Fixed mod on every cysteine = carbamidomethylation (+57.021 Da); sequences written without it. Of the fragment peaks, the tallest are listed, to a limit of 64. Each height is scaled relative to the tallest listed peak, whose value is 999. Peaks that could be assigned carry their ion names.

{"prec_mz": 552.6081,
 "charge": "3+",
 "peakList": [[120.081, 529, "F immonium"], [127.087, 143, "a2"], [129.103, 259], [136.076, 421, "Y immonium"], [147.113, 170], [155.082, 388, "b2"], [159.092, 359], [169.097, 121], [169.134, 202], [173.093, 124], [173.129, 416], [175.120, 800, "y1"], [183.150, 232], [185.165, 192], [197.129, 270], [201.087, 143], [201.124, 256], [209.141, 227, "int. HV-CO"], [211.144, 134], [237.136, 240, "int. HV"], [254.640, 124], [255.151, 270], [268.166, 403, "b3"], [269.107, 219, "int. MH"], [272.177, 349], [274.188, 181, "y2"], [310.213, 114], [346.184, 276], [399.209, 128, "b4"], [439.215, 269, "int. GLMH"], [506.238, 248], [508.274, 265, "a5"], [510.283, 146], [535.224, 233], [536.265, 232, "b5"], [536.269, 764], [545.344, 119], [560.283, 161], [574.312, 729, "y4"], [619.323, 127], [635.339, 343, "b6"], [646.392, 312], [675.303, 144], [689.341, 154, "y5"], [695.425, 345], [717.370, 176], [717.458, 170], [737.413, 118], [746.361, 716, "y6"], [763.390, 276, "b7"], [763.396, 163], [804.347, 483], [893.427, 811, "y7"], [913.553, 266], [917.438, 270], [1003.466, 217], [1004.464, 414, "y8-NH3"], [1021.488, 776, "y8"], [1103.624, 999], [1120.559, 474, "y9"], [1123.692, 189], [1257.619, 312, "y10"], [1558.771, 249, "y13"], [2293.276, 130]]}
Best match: PGLMHVQFGDYHVR
Match confidence: 0.99
Modifications: none; Theoretical neutral mass: 1654.8038 Da; Cleavages seen: 12 of 13; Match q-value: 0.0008; Species: Streptomyces rimosus; Measured neutral mass: 1654.802 Da; Residues whose order the peaks leave open: Y11-H12

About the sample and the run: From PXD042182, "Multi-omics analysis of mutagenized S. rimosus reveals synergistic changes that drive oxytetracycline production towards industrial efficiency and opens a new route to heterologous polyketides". The sample was obtained from Streptomyces rimosus subsp. rimosus. Experimental condition: material: cells. The protein sample was treated with trypsin for digestion. The measurements were made on Q Exactive HF. Fragment m/z values are singly charged equivalents where a charge could be assigned, and as recorded otherwise.